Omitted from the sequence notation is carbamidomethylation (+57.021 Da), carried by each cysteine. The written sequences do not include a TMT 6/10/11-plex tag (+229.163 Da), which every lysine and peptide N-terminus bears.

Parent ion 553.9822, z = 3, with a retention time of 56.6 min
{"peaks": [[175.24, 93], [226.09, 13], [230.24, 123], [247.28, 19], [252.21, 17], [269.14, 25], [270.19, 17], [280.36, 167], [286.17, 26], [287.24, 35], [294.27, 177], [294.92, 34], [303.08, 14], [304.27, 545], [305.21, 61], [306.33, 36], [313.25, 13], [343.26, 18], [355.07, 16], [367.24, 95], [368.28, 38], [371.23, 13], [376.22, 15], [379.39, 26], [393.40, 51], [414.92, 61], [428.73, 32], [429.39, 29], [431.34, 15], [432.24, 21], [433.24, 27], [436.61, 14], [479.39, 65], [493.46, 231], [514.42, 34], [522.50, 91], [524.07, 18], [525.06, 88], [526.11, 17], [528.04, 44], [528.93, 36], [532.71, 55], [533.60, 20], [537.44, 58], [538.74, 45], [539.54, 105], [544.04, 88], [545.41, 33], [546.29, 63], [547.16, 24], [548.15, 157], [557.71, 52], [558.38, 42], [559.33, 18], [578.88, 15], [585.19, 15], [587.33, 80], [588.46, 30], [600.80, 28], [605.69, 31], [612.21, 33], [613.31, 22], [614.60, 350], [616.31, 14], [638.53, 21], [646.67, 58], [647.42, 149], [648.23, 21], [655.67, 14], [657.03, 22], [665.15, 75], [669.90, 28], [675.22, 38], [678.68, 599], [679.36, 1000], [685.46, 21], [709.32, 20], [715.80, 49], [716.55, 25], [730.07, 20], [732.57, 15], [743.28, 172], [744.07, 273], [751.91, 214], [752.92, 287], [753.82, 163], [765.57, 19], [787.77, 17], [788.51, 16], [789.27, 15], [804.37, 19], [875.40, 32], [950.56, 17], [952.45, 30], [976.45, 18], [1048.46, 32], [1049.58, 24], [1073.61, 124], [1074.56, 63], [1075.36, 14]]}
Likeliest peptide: KPTAEEIEER
Probability: 99%
Modified residues: only the fixed ones | Cleavages seen: 7 of 9 | Protein: proline--tRNA ligase (PAPYR_8004, A0ABQ8UBN1) | Location: 26-35 | Taxon: Paratrimastix pyriformis | Residues the ladder does not order: P2-T3, A4-E5
Annotated peaks: y(1) (175.24) | y(2)-NH3 (287.24) | b(1)++ (294.27) | y(2) (304.27) | y(3) (433.24) | b(5)++ (493.46) | y(9)++ (537.44) | y(4) (546.29) | y(4) 13C (547.16) | precursor-H2O+++ (548.15) | b(1) (587.33) | b(1) 13C (588.46) | b(7)++ (614.60) | b(8)++ (679.36) | b(9)++ (743.28) | y(7) (875.40) | y(9) (1073.61) | y(9) 13C (1074.56)

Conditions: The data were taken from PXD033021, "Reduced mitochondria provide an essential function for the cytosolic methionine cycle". Material from Paratrimastix pyriformis was analysed. The sample: material: cells; tmt channels: differential centrifugation subcellular fractions (LOPIT). Digestion enzyme: trypsin. How were the spectra acquired? On Orbitrap Fusion, using CID. The fragment scans are low resolution (about ±0.5 m/z).